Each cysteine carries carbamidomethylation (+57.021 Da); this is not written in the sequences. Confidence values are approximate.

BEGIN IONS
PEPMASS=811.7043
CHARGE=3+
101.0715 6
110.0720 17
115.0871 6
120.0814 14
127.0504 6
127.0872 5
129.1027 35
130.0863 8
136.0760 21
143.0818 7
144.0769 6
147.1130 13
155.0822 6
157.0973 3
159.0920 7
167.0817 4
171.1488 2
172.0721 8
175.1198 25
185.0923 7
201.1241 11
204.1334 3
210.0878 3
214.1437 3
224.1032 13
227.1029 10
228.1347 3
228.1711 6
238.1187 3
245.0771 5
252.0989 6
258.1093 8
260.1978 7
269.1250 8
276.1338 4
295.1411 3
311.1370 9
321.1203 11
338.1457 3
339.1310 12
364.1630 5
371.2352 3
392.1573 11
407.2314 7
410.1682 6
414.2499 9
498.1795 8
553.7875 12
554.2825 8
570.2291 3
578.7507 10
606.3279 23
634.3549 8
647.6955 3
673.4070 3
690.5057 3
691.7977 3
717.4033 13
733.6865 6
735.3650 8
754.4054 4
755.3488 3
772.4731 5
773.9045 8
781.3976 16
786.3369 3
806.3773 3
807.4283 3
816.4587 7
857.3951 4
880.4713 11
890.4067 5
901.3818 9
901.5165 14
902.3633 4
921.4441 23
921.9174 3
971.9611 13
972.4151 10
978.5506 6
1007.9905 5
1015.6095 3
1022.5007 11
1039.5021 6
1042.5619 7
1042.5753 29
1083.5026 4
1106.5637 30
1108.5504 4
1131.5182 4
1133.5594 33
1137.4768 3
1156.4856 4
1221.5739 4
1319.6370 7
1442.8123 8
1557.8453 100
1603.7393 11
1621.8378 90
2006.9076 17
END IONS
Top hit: NGPSAFQQHMNDPEVM(+15.99)NLM(+15.99)LK
ID confidence: 0.99
Next best: n/a
Formula: C102H161N29O34S3 | Calculated mass: 2432.0923 Da | Matched intensity: 29% | Backbone bonds with an ion: 12 of 20 | Taxon: Trypanosoma brucei | Observed mass: 2432.091 Da
Assigned peaks: imm. Q = 101.0715, imm. H = 110.0720, imm. F = 120.0814, y1-H2O = 129.1027, y1-NH3 = 130.0863, a2 = 144.0769, y1 = 147.1130, b2 = 172.0721, b3-NH3 = 252.0989, y2 = 260.1978, b3 = 269.1250, b4-H2O = 338.1457, b4-NH3 = 339.1310, y3 = 407.2314, b5-NH3 = 410.1682, int. HMND = 498.1795, y9^2 = 553.7875, y5 = 634.3549, y6 = 781.3976, y14-H2O^2 = 857.3951, y7 = 880.4713, y15-NH3^2 = 921.9174, y9-CH4SO = 1042.5619, y9 = 1106.5637, y19^2 = 1131.5182, y10 = 1221.5739, y13 = 1603.7393, y16 = 2006.9076

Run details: Organism of origin: Trypanosoma brucei. Enzyme used for proteolysis: trypsin. Instrument for these spectra: Q Exactive. The peak lists were processed by MaxQuant, which moves fragments of known charge to their 1+ m/z.